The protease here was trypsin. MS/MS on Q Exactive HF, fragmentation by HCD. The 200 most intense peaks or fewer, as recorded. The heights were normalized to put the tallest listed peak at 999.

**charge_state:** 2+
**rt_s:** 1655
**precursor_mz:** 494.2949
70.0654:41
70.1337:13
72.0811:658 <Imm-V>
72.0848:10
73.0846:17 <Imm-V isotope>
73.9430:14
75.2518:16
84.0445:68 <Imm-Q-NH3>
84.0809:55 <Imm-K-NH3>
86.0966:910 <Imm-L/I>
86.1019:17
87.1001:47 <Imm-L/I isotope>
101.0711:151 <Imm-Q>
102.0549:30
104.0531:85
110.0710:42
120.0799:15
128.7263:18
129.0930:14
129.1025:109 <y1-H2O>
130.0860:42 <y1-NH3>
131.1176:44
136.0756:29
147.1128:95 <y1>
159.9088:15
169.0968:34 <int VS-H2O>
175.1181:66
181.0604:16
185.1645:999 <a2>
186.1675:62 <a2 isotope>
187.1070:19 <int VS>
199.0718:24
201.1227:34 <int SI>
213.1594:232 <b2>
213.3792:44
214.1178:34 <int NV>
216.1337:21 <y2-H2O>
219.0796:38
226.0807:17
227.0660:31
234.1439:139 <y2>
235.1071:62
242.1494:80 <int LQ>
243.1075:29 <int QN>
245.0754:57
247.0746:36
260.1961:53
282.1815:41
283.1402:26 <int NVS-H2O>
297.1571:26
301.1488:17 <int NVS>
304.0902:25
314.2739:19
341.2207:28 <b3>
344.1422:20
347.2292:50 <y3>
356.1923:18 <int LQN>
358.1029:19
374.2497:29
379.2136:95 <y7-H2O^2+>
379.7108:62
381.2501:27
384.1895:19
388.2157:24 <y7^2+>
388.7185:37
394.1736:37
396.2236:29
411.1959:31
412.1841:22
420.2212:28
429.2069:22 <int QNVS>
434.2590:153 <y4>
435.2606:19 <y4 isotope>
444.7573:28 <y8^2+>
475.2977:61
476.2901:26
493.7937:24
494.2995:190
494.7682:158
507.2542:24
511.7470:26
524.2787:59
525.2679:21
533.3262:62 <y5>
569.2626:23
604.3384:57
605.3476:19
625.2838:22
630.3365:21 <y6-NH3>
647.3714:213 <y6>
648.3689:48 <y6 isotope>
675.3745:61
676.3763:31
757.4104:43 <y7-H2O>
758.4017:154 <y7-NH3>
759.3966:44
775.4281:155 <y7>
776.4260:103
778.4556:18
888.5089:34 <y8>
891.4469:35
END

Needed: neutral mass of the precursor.
(m/z − 1.00728) × 2 = 986.575 Da.

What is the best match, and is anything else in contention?
VLQNVSISK - 0.98
Another precursor seems to contribute: LVEDMDTAETAKR, charge 3, m/z 493.58; its peaks: y1 175.1181, y3 374.2497, y4 475.2977, y5 604.3384, y6 675.3745, y7 776.4260, y8 891.4469